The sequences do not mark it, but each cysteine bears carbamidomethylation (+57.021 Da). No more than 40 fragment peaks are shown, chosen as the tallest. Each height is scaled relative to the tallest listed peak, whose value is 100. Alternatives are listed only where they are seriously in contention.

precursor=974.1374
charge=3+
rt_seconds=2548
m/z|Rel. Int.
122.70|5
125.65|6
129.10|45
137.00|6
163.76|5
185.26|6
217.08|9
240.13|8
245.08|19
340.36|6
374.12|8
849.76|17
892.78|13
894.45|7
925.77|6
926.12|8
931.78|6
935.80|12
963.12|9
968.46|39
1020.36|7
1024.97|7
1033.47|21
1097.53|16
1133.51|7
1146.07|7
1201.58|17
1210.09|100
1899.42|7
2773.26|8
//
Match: DEEKPKKSSLCRTVEGCREELQNQ, probability 0.90
Mods: only the fixed ones
Elemental formula: C117H198N38O45S2
Monoisotopic mass: 2919.3815 Da
Error: +3.0 ppm
Backbone bonds with an ion: 7 of 23
Precursor neutral mass: 2919.390 Da
Peptide ends: one end was not made by the enzyme
Order not fixed by the main ion series: K4-K6, S8-E15, G16-E20, L21-Q24
Identified fragments: 1133.51 [y9] | 1033.47 [y17^2] | 1097.53 [y18^2 +K] | 849.76 [y21^3 +KPK] | 892.78 [y22^3 +E] | 935.80 [y23^3 +E] | 245.08 [b2 +DE] | 374.12 [b3 +E] | 894.45 [b15^2] | 1210.09 [b20^2] | 1024.97 [y17-NH3^2] | 1201.58 [b20-NH3^2] | 217.08 [a2] | 968.46 [p-NH3^3]

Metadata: The protein sample was treated with Asp-N for digestion. Instrument: Orbitrap Exploris 480, HCD.